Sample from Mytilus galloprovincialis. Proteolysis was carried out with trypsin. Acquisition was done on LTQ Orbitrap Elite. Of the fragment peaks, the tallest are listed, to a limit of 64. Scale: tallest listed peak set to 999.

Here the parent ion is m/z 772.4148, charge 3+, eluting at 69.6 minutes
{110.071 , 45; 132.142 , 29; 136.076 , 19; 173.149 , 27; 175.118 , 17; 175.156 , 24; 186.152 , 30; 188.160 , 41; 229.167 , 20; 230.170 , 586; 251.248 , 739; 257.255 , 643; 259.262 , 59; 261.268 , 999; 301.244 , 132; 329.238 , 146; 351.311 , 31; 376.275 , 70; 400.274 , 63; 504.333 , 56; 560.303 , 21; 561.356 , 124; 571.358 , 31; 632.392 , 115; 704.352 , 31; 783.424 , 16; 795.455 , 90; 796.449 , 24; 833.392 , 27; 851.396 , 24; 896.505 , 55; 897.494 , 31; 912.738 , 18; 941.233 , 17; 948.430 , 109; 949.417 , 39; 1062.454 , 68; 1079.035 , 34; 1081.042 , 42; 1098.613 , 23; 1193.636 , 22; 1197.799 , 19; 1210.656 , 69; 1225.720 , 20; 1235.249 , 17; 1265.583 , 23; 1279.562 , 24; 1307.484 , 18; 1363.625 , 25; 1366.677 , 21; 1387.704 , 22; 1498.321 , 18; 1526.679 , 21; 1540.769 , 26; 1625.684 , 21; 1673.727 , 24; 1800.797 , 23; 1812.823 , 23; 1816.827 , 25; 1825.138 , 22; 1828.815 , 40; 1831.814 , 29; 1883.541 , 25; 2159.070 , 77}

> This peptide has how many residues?
15 residues long.

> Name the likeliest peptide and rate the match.
(+229.16)-VAC(+57.02)GSEDNK(+229.16)TYAGQK(+229.16)
Confidence in the match: high

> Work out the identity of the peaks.
376.275 y1+ | 504.333 y2+ | 561.356 y3+ | 632.392 y4+ | 795.455 y5+ | 896.505 y6+ | 329.238 b1+ | 400.274 b2+ | 560.303 b3+ | 704.352 b5+ | 833.392 b6+ | 948.430 b7+ | 301.244 a1+ | 136.076 immonium Y | 230.170 tag ion